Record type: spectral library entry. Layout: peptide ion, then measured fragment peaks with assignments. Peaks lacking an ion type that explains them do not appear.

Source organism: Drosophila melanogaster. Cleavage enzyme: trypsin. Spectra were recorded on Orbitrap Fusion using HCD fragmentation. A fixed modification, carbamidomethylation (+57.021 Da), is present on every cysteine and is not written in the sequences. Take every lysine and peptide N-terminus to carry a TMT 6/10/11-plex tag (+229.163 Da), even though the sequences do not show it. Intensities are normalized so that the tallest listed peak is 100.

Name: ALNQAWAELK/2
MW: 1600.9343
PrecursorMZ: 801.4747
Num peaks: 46
159.0914 10 immonium W
228.1333 2 LN internal
230.1696 100 whole tag
243.1083 6 NQ internal
258.1231 3 AW internal
273.2117 30 a1
301.2066 62 b1
314.1454 5 NQA internal
329.1599 2 AWA internal
356.1923 3 LNQ internal
376.2750 45 y1
386.2958 13 a2
387.1657 4 WAE internal
414.2907 33 b2
427.2292 3 LNQA internal
489.3591 39 y2
500.3383 8 a3
528.3336 39 b3
600.3902 5 y3-H2O
618.4016 26 y3
628.3970 20 a4
656.3920 55 b4
689.4385 42 y4
699.4332 13 a5
710.4049 3 b5-NH3
727.4288 62 b5
792.4739 3 parent-H2O++
792.9598 18 parent-NH3++
875.5177 38 y5
885.5136 16 a6
896.4832 4 b6-NH3
913.5082 31 b6
946.5546 28 y6
956.5441 4 a7
967.5185 3 b7-NH3
984.5452 23 b7
1056.5974 2 y7-H2O
1057.5868 6 y7-NH3
1074.6130 10 y7
1085.5908 5 a8
1096.5582 5 b8-NH3
1113.5872 32 b8
1171.6282 3 y8-NH3
1188.6554 16 y8
1226.6715 10 b9
1301.7389 11 y9
Match probability: 99%

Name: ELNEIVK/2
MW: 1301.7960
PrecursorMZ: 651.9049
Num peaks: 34
215.1385 2 EI-CO internal
216.0976 2 NE-CO internal
228.1341 7 LN internal
230.1696 100 whole tag
243.1337 2 EI internal
244.0924 7 NE internal
331.2173 30 a1
339.1660 2 LNE-H2O internal
357.1759 10 LNE internal
359.2123 72 b1
376.2752 66 y1
444.3011 14 a2
472.2967 22 b2
475.3437 41 y2
558.3439 7 a3
586.3393 26 b3
588.4276 30 y3
642.8980 10 parent-H2O++
643.3919 11 parent-NH3++
687.3867 23 a4
697.3707 4 b4-H2O
698.3545 2 b4-NH3
699.4600 4 y4-H2O
715.3817 86 b4
717.4699 14 y4
800.4700 12 a5
810.4541 2 b5-H2O
811.4374 3 b5-NH3
814.4822 2 y5-NH3
828.4657 56 b5
831.5131 25 y5
899.5383 4 a6
927.5334 30 b6
944.5978 21 y6
Match probability: 98%

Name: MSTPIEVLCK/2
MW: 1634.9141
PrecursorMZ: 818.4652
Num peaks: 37
183.1490 9 PI-CO internal
211.1435 4 PI internal
230.1695 100 whole tag
312.1909 2 TPI internal
333.2150 17 a1
340.1864 13 PIE internal
361.2097 25 b1
376.2754 27 y1
420.2483 9 a2
430.2306 2 b2-H2O
439.2541 11 y5++
441.2340 2 TPIE internal
448.2425 32 b2
519.2793 3 y2-NH3
521.2957 18 a3
531.2795 10 b3-H2O
536.3061 33 y2
549.2893 35 b3
552.3366 4 PIEVL internal
649.3905 24 y3
731.4329 7 y4-NH3
748.4588 20 y4
759.4260 12 b5
809.4550 3 parent-H2O++
859.4873 3 y5-H2O
860.4742 5 y5-NH3
877.5010 18 y5
888.4689 36 b6
959.5402 2 a7
987.5378 20 b7
990.5828 5 y6
1072.6250 2 a8
1087.6367 43 y7
1100.6202 9 b8
1188.6903 6 y8
1260.6503 3 b9
1275.7153 11 y9
Match probability: 99%